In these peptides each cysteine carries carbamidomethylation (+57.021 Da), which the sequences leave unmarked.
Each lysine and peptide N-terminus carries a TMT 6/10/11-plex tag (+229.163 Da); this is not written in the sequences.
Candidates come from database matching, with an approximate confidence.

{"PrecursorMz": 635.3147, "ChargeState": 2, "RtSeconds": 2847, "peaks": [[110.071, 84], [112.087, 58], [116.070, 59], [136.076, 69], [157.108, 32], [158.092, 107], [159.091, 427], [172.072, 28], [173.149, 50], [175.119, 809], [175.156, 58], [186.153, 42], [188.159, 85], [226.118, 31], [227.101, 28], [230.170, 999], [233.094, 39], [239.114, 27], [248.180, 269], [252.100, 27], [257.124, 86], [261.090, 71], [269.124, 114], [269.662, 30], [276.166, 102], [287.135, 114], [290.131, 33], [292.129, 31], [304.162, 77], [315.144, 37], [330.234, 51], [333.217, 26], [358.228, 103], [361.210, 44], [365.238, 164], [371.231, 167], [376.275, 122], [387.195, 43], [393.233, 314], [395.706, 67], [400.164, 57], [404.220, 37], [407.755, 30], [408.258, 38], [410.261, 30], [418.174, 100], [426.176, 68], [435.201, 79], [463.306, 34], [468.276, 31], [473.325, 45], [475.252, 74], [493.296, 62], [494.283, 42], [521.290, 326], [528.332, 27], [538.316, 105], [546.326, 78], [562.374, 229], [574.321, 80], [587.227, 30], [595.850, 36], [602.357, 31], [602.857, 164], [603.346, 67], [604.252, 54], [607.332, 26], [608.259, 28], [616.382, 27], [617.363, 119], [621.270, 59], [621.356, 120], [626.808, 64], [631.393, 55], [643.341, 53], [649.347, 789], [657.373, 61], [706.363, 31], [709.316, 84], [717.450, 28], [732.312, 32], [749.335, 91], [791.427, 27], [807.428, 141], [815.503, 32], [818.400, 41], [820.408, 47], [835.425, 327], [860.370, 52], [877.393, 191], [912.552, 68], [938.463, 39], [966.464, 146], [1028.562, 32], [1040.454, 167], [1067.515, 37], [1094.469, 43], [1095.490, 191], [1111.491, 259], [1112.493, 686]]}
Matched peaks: 175.119 is y1, 304.162 is y2, 435.201 is y3, 749.335 is y5, 877.393 is y6, 393.233 is b1, 521.290 is b2, 649.347 is b3, 835.425 is b4, 966.464 is b5, 157.108 is y1-H2O, 158.092 is y1-NH3, 287.135 is y2-NH3, 418.174 is y3-NH3, 604.252 is y4-NH3, 732.312 is y5-NH3, 860.370 is y6-NH3, 818.400 is b4-NH3, 365.238 is a1, 493.296 is a2, 621.356 is a3, 807.428 is a4, 233.094 is internal ME-CO, 257.124 is internal QQ, 261.090 is internal ME, 315.144 is internal QW, 112.087 is Imm-R-NH3, 136.076 is Imm-Y, 159.091 is Imm-W, 230.170 is whole tag
Possible peptides:
  YQQWMER: 99%
Chemical formula: C54[13C]4H85N14[15N]O15S; Monoisotopic mass: 1268.6175 Da; Precursor error: -2.1 ppm; Matched intensity: 53%; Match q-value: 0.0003

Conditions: Organisms in this study: Homo sapiens and Mus musculus. Recorded for this sample: method: TMT isobaric labelling, high pH reversed-phase fractionation, nanoLC-MS/MS DDA; fraction: fraction 11. Digestion enzyme: trypsin. Fragmentation type: HCD.